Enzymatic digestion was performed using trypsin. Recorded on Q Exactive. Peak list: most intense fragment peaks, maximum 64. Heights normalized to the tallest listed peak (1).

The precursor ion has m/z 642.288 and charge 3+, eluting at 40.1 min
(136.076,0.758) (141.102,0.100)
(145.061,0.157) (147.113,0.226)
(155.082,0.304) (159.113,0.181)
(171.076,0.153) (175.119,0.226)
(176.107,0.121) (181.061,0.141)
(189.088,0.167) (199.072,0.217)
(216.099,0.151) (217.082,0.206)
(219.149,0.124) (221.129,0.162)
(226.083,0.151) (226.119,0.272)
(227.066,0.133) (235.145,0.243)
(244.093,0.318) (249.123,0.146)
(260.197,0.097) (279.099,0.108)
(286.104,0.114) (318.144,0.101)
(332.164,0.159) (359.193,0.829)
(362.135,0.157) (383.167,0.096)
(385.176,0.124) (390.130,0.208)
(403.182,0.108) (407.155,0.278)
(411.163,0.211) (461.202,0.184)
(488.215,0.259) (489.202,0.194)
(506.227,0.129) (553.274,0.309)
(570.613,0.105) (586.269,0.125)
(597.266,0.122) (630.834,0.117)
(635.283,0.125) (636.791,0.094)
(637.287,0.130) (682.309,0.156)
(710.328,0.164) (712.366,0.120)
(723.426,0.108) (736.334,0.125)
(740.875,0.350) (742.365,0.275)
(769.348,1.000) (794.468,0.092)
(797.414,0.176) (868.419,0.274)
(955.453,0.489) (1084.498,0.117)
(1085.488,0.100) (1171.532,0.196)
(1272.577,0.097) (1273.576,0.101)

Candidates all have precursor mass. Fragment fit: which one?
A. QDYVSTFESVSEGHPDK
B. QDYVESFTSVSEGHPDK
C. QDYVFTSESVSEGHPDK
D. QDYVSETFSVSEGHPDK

QDYVFTSESVSEGHPDK, candidate C. For the b and y ions, the match counts are 13 for A, 12 for B, 17 for C and 12 for D.

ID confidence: high
Fragment ions: y1 (147.11), y3 (359.19), y5 (553.27), y6 (682.31), y7 (769.35), y7²⁺ (385.18), y8 (868.42), y9 (955.45), y10 (1084.50), y11 (1171.53), y11²⁺ (586.27), y12 (1272.58), y12²⁺ (636.79), y13²⁺ (710.33), b2 (244.09), b3 (407.16), b4 (506.23), b2-H2O (226.08), b2-NH3 (227.07), b3-NH3 (390.13), b4-H2O (488.22), b4-NH3 (489.20), b5-H2O (635.28), b6-H2O (736.33), a2 (216.10), int. TS-H2O (171.08), int. TS (189.09), int. SE-H2O (199.07), int. SE (217.08), int. FT-CO (221.13), int. FT (249.12), int. DY (279.10), int. SESV (403.18), int. SEGH (411.16), imm. Y (136.08), y12 13C (1273.58)